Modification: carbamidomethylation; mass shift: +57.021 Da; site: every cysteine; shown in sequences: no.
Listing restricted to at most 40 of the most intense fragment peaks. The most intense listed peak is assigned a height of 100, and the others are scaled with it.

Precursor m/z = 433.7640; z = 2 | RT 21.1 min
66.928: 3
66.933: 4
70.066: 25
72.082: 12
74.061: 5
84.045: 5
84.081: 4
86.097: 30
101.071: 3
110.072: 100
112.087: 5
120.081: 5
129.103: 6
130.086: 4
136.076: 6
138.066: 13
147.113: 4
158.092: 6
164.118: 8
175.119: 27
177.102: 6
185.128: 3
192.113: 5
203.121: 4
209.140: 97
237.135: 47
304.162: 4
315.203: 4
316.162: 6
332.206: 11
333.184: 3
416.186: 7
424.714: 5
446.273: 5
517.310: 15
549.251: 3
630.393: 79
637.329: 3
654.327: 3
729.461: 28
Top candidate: HVLALSAR, confident, 99%
Mods: none | Molecular formula: C38H67N13O10 | Intensity explained: 77% | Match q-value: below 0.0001 | Observed mass: 865.513 Da | Residues the ladder does not order: S6-A7
Fragment ions:
ion	m/z
immonium V	72.082
immonium L/I	86.097
immonium H	110.072
immonium R-17	112.087
y1-17	158.092
y1	175.119
internal LA	185.128
a2	209.140
b2	237.135
y3-17	316.162
b3-18	332.206
y3	333.184
y4	446.273
y5	517.310
y6	630.393
y7	729.461

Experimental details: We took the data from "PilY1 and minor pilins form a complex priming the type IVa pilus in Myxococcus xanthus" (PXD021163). The sample under study is from Myxococcus xanthus DK 1622. Experimental condition: strain: DK1622 derivative. Protease: trypsin. MS instrument: Q Exactive.